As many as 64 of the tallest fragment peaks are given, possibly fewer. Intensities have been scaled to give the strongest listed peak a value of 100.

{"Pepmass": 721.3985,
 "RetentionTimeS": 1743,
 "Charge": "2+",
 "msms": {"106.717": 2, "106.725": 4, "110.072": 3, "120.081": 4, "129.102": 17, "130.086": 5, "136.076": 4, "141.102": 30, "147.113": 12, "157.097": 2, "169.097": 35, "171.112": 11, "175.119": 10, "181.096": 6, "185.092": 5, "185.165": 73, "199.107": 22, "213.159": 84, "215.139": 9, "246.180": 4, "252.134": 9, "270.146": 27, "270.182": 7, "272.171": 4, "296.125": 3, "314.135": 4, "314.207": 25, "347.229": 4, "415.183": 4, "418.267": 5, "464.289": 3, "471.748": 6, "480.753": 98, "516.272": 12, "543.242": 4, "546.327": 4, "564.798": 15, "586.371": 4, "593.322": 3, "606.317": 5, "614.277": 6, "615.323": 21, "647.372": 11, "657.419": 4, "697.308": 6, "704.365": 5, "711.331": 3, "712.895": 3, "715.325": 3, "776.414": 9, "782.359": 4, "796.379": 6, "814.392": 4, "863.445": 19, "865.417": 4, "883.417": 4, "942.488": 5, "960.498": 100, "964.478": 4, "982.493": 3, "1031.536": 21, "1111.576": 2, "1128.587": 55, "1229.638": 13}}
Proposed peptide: VITPAPSETQATVK (99%)
Mods: none
Calculated mass: 1440.7824 Da
Error: +0.0 ppm
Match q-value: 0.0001
Neutral mass: 1440.782 Da
Order taken from the database: V1-I2
Identified fragments: 147.113: y1, 246.180: y2, 347.229: y3, 418.267: y4, 546.327: y5, 647.372: y6, 776.414: y7, 863.445: y8, 960.498: y9, 480.753: y9^2+, 1031.536: y10, 516.272: y10^2+, 1128.587: y11, 564.798: y11^2+, 1229.638: y12, 615.323: y12^2+, 213.159: b2, 314.207: b3, 129.102: y1-H2O, 130.086: y1-NH3, 942.488: y9-H2O, 471.748: y9-H2O^2+, 606.317: y12-H2O^2+, 464.289: b5-H2O, 185.165: a2, 141.102: internal PA-CO, 157.097: internal PS-CO, 169.097: internal PA, 171.112: internal TP-CO, 181.096: internal TP-H2O, 185.092: internal PS, 199.107: internal TP, 215.139: internal IT, 252.134: internal TPA-H2O, 270.146: internal TPA, 296.125: internal PSE-H2O, 314.135: internal PSE, 415.183: internal PSET, 543.242: internal PSETQ, 614.277: internal PSETQA

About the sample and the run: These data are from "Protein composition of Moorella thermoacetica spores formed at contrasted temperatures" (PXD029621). The sample under study is from Moorella thermoacetica ATCC 39073. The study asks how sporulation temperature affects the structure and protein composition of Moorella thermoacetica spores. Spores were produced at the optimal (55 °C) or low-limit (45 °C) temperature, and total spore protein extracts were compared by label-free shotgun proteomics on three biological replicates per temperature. Conditions of this sample: strain: ATCC 39073; material: spores; treatment: sporulation at 55 °C; medium: meat liver agar; extract: total spore protein extract. The protease here was trypsin. Acquired on Exactive Plus with HCD.